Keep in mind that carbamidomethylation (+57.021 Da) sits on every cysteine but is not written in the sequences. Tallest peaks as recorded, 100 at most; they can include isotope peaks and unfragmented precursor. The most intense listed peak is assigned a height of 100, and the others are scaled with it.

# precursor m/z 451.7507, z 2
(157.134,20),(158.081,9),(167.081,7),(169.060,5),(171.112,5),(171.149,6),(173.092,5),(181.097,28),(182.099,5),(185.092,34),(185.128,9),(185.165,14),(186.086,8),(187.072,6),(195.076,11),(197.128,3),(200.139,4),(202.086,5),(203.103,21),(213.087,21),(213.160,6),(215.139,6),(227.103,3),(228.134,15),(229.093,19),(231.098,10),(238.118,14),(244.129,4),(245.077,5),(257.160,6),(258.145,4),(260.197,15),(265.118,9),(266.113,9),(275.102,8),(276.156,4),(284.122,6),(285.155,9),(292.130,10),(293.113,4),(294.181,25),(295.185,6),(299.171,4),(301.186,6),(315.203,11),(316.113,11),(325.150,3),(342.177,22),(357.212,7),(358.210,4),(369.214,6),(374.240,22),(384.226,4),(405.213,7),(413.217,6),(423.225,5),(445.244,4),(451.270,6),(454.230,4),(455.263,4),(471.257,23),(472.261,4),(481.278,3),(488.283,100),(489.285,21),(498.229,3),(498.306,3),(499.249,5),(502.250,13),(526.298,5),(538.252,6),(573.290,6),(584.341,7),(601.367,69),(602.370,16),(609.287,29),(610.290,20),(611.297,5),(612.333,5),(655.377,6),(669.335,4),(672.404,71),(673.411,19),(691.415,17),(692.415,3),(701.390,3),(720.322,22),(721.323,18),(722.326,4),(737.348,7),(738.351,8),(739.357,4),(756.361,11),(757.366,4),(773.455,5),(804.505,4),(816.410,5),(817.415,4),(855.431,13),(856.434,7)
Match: ETALNNLK
Estimated confidence: secure
PTMs: none | Molecular formula: C38H67N11O14 | Error: -0.1 ppm | Intensity explained: 43% | Bonds covered: 6 of 7 | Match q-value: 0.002 | Protein: Uncharacterized protein aq_2088 (aq_2088, O67861) | Position in protein: 130-137 | Protein's organism: Aquifex aeolicus | Observed mass: 901.487 Da | Peptide ends: one end was not made by the enzyme | Residues whose order the peaks leave open: L7-K8
Ions assigned:
203.103	a(2)
213.087	b(2)-H2O
231.098	b(2)
260.197	y(2)
284.122	b(3)-H2O
299.171	ALN internal
301.186	y(5) 2+
342.177	LNN internal
357.212	y(3)-NH3
374.240	y(3)
413.217	ALNN internal
455.263	LNNL internal
471.257	y(4)-NH3
472.261	y(4)-NH3 M+1
488.283	y(4)
489.285	y(4) M+1
584.341	y(5)-NH3
601.367	y(5)
602.370	y(5) M+1
655.377	y(6)-NH3
672.404	y(6)
673.411	y(6) M+1
773.455	y(7)

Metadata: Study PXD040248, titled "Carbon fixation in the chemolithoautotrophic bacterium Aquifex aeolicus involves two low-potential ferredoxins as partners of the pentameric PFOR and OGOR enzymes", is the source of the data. In terms of species, the sample is from Aquifex aeolicus. The sample: strain: VF5; material: cells; medium: SME mineral medium with thiosulfate under H2/CO2; time: late exponential phase; extract: total protein extract (5% SDS), S-Trap digestion. The digestion used trypsin. Mass spectrometer Q Exactive, fragmentation HCD.